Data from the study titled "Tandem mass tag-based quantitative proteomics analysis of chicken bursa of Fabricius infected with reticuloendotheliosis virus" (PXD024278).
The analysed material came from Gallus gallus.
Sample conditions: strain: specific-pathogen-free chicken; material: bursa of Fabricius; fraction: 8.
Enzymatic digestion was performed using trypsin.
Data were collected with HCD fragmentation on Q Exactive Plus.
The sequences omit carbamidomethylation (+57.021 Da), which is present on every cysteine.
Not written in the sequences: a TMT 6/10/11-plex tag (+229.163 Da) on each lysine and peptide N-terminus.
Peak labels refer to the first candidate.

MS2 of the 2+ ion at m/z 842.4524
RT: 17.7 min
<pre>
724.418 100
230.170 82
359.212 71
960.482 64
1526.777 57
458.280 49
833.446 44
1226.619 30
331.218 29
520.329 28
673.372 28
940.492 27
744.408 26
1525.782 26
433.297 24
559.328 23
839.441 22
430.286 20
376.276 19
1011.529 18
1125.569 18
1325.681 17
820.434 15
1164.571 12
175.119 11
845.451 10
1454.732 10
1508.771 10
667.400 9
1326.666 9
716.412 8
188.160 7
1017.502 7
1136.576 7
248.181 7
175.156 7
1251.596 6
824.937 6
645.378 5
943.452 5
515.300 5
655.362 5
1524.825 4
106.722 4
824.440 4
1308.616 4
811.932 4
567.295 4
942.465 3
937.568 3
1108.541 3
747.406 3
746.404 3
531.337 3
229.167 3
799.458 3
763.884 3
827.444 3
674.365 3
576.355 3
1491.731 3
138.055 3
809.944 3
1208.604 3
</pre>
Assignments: 376.276 is y1, 433.297 is y2, 520.329 is y3, 667.400 is y4, 724.418 is y5, 839.441 is y6, 940.492 is y7, 1011.529 is y8, 1125.569 is y9, 1226.619 is y10, 1325.681 is y11, 359.212 is b1, 458.280 is b2, 559.328 is b3, 673.372 is b4, 744.408 is b5, 845.451 is b6, 960.482 is b7, 1017.502 is b8, 1164.571 is b9, 1251.596 is b10, 1308.616 is b11, 1108.541 is y9-NH3, 1208.604 is y10-H2O, 655.362 is b4-H2O, 827.444 is b6-H2O, 942.465 is b7-H2O, 943.452 is b7-NH3, 331.218 is a1, 430.286 is a2, 531.337 is a3, 645.378 is a4, 716.412 is a5, 1136.576 is a9, 833.446 is p-H2O²⁺, 230.170 is intact tag
Proposed sequence: EVTNATDGFSGK - 99%
Mods: only the fixed ones | Molecular formula: C67[13C]8H120N16[15N]2O25 | Precursor error: +1.3 ppm | Bonds covered: 11 of 11 | Neutral mass: 1682.890 Da | Residues whose order the peaks leave open: none